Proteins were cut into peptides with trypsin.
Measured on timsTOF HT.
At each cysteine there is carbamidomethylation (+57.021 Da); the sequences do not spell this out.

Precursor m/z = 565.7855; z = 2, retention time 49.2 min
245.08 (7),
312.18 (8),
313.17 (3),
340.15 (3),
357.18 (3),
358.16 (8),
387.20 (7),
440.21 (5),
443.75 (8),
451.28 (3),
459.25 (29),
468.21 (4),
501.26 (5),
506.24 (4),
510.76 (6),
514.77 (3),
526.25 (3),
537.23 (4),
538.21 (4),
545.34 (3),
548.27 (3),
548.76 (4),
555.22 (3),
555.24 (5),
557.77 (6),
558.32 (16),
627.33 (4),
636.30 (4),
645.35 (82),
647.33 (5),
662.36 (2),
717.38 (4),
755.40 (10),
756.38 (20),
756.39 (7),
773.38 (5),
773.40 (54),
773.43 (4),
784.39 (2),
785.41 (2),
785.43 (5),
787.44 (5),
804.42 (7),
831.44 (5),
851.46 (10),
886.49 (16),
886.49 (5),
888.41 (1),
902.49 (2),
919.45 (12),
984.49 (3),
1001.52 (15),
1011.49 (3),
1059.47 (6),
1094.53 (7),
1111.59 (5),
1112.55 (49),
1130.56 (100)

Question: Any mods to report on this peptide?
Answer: Nope.

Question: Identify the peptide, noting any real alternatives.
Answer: EDIQSVFHR (confidence 99%)

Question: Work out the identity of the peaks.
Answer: {"b2": 245.08, "y2": 312.18, "b3-H2O": 340.15, "DIQ internal": 357.18, "b3": 358.16, "y6²⁺": 387.20, "y7²⁺": 443.75, "y3": 459.25, "b4-H2O": 468.21, "y8²⁺": 501.26, "b5-H2O": 555.24, "y4": 558.32, "y5-H2O": 627.33, "y5": 645.35, "y6-H2O": 755.40, "y6-NH3": 756.38, "y6": 773.40, "y7": 886.49, "y8-NH3": 984.49, "y8": 1001.52, "prec": 1130.56}

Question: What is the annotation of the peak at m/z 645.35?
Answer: Ion: y5. m/z: 645.35. Corresponds to the last 5 residues (SVFHR), charge 1+.

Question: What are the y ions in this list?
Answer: y2, y3, y4, y5, y6, y7 and y8.

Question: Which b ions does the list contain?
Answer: b2 and b3.